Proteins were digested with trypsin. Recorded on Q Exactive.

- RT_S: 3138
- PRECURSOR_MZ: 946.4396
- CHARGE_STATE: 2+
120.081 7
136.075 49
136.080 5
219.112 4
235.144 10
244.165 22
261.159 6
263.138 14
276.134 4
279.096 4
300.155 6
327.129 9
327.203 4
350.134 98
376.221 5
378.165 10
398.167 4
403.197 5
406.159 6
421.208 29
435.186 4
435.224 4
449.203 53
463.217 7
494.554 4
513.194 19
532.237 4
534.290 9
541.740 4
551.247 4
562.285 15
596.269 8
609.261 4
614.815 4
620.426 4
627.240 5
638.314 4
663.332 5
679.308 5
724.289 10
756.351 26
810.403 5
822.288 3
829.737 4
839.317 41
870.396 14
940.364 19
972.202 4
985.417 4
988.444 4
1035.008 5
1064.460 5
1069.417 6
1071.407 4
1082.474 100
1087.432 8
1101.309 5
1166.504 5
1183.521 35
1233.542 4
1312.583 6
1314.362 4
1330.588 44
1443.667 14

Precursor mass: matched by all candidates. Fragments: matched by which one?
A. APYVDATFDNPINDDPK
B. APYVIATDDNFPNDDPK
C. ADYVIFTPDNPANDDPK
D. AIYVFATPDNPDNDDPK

C. The matched b and y ions number 1 for A, 1 for B, 13 for C and 1 for D.

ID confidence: confident, 99%
Identified fragments: 1082.47 [y10], 350.13 [b3], 449.20 [b4], 136.08 [imm. Y], 1330.59 [y12], 1183.52 [y11], 421.21 [a4], 756.35 [y7], 244.17 [y2], 513.19 [internal PANDD], 562.29 [b5], 870.40 [y8], 263.14 [internal YV], 1443.67 [y13], 235.14 [internal YV-CO], 378.17 [internal DYV], 327.13 [internal PDN], 534.29 [a5], 120.08 [imm. F], 1312.58 [y12-H2O], 261.16 [internal IF], 1064.46 [y10-H2O], 376.22 [internal YVI], 810.40 [b7], 1166.50 [y11-NH3], 398.17 [internal DNPA], 985.42 [y9], 279.10 [internal DY], 609.26 [internal PDNPAN], 541.74 [y10++]